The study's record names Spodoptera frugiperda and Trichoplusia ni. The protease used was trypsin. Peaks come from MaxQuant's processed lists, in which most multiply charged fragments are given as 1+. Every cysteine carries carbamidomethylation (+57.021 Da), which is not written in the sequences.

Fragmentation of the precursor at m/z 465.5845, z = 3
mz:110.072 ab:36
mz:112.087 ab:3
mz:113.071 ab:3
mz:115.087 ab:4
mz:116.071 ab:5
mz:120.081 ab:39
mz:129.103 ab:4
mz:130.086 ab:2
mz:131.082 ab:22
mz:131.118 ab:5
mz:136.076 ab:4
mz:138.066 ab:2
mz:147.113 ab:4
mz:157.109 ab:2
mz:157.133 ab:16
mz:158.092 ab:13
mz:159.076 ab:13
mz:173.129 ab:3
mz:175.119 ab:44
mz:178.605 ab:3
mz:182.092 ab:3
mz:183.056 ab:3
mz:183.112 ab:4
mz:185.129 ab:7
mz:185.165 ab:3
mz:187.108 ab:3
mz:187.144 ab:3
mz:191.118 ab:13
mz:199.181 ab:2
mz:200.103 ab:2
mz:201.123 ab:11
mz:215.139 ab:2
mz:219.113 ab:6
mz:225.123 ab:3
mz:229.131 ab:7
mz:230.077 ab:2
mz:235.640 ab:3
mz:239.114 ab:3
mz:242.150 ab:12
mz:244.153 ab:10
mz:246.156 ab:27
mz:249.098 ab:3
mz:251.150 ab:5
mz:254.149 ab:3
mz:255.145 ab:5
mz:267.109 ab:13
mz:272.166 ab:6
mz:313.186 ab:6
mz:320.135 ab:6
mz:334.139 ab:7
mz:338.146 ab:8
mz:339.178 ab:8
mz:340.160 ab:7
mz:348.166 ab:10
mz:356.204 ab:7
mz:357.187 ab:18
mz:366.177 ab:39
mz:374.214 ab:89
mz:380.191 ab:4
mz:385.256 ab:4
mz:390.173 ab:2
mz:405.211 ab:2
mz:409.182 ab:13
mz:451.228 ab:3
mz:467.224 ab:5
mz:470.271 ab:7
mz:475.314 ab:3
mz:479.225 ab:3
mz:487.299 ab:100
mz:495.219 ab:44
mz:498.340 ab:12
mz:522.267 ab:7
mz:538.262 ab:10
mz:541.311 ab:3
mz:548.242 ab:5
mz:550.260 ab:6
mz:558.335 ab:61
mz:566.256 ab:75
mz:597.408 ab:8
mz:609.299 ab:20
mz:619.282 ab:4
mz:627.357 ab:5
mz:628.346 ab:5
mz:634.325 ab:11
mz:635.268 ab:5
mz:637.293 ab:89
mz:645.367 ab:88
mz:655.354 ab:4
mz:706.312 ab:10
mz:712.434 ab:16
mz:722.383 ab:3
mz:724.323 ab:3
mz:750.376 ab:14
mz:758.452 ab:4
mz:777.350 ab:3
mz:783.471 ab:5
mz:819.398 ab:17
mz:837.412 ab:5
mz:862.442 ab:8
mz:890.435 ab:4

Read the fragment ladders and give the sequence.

Neutral mass 1393.732 Da (precursor m/z 465.5845, 3+).

y series, read from the C-terminus, beginning at water plus a proton (19.018):
y1 175.119: +156.101 = R
y2 246.156: +71.037 = A
y3 374.214: +128.058 = Q
y4 487.299: +113.085 = L/I
y5 558.335: +71.036 = A
y6 645.367: +87.032 = S
y7 758.452: +113.085 = L/I
From the end of the y ladder to the whole peptide (MH+): 636.29 = unidentified residues

b-ion ladder, read starting at the N-terminus, from a single proton (1.007):
b? 366.177: +365.170 = unidentified residues
b? 495.219: +129.042 = E
b? 566.256: +71.037 = A
b? 637.293: +71.037 = A
b? 750.376: +113.083 = L/I
b? 837.412: +87.036 = S

Result: <365.170>EAALSALQAR, incomplete where a mass is shown. L is written for L/I.

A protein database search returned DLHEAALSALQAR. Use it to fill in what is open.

365.170 Da is DLH, whose residues add up to 365.170.
Total: 1393.731 Da calculated, 1393.732 Da from the precursor.

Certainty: 0.99
Matched peaks:
110.072 → immonium H
112.087 → immonium R-NH3
131.082 → int. SA-CO
157.109 → y1-H2O
157.133 → int. AL-CO
158.092 → y1-NH3
159.076 → int. SA
175.119 → y1
185.129 → int. AL
200.103 → int. QA
201.123 → a2
229.131 → y2-NH3
235.640 → y4-NH3^2
239.114 → int. HE-CO
242.150 → int. LQ
244.153 → y4^2
246.156 → y2
249.098 → int. HE-H2O
251.150 → int. LH
267.109 → int. HE
313.186 → int. ALQ
320.135 → int. HEA-H2O
338.146 → int. HEA
348.166 → b3-H2O
356.204 → y3-H2O
357.187 → y3-NH3
366.177 → b3
374.214 → y3
380.191 → int. LHE
409.182 → int. HEAA
451.228 → int. LHEA
467.224 → a4
470.271 → y4-NH3
487.299 → y4
495.219 → b4
538.262 → a5
541.311 → y5-NH3
548.242 → b5-H2O
558.335 → y5
566.256 → b5
609.299 → a6
619.282 → b6-H2O
627.357 → y6-H2O
628.346 → y6-NH3
637.293 → b6
645.367 → y6
722.383 → a7
750.376 → b7
758.452 → y7
819.398 → b8-H2O
837.412 → b8
890.435 → b9-H2O